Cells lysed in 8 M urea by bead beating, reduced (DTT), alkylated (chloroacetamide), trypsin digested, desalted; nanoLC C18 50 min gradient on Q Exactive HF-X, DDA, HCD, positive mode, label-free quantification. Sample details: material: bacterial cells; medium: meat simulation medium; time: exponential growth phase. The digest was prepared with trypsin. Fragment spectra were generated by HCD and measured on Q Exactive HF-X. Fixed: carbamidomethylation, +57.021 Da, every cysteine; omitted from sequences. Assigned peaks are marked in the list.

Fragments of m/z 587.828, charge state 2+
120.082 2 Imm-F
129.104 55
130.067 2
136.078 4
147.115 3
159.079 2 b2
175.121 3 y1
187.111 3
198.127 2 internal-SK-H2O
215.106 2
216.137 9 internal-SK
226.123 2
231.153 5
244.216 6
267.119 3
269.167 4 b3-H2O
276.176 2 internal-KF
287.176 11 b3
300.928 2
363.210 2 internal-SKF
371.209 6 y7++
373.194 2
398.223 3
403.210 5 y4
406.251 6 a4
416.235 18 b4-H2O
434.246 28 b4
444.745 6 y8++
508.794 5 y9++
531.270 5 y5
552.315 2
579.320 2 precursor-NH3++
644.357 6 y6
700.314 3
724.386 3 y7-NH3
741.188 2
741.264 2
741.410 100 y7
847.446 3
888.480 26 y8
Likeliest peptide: ASKFPLQGNGR
Certainty: 99%
Could also be: none
Modified residues: none; Calculated monoisotopic mass: 1173.6255 Da; Intensity explained: 71%; Bonds covered: 7 of 10; Source protein: Dihydrolipoyl dehydrogenase (lpdA, A0AAW9K3A7); Location: 378-388; Species: Carnobacterium maltaromaticum; Residues whose order the peaks leave open: A1-S2, G8-G10